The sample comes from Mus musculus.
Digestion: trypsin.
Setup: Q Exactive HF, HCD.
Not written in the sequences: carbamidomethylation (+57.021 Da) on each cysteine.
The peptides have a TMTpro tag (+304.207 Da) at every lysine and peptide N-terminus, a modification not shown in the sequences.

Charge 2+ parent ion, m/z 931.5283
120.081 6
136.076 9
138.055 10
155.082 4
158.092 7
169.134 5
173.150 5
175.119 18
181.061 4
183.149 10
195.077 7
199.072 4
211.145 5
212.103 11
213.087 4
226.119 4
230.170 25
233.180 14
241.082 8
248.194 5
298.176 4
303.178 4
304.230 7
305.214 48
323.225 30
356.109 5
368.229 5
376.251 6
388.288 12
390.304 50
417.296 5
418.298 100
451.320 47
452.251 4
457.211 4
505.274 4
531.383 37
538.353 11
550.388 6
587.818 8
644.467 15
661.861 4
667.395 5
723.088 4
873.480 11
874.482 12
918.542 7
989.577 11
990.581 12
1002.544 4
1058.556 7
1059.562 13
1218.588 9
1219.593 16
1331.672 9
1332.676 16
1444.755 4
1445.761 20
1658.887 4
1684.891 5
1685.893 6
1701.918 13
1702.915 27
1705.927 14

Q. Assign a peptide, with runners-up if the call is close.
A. LLLCGGAPLSATTQR
ID confidence: 99%

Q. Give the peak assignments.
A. 175.119 y1+, 303.178 y2+, 505.274 y4+, 873.480 y8+, 1058.556 y11+, 1218.588 y12+, 1331.672 y13+, 1444.755 y14+, 418.298 b1+, 531.383 b2+, 644.467 b3+, 918.542 b6+, 989.577 b7+, 158.092 y1-NH3+, 390.304 a1+, 226.119 internal-GAP, 298.176 internal-PLS, 305.214 intact tag, 874.482 y8+ M+1, 990.581 b7+ M+1

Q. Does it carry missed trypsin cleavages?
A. The peptide contains none.

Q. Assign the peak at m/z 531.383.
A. m/z 531.383 is due to b2+, that is, the first 2 residues (LL), charge 1+.

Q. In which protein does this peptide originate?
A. Fatty acid CoA ligase Acsl3 (Acsl3, Q9CZW4), residues 447 to 461.

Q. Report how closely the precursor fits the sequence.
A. The error is +0.2 ppm, given a calculated m/z of 931.5281.